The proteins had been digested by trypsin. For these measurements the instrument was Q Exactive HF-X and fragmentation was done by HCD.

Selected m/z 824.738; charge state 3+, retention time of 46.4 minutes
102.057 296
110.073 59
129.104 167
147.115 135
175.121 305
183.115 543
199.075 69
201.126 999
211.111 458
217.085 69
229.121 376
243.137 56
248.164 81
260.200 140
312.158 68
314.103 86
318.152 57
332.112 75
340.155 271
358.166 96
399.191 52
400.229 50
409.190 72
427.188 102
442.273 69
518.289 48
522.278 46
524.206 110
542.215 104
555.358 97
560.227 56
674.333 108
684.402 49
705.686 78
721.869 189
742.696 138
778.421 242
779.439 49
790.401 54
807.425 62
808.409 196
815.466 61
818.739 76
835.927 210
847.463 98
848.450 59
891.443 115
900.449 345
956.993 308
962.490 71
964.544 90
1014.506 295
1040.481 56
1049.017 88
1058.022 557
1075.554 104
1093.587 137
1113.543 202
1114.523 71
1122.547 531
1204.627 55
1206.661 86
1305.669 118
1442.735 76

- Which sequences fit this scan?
  EVESDLEDIHTELDSNKEELK - 99%

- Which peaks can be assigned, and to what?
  {"y1": 147.12, "y2": 260.20, "y4": 518.29, "y7": 847.46, "y8": 962.49, "y10": 1204.63, "y11": 1305.67, "y12": 1442.74, "y12++": 721.87, "y14++": 835.93, "y15++": 900.45, "y16++": 956.99, "y17++": 1014.51, "y18++": 1058.02, "y18+++": 705.69, "y19++": 1122.55, "b2": 229.12, "b3": 358.17, "b5": 560.23, "y1-H2O": 129.10, "y15-H2O++": 891.44, "y18-H2O++": 1049.02, "y19-H2O++": 1113.54, "b2-H2O": 211.11, "b3-H2O": 340.16, "b4-H2O": 427.19, "b5-H2O": 542.22, "a1": 102.06, "a2": 201.13, "precursor-H2O+++": 818.74, "int(ES-H2O)": 199.08, "int(ES)": 217.09, "int(LE)": 243.14, "int(ESD-H2O)": 314.10, "int(ESD)": 332.11, "imm(H)": 110.07}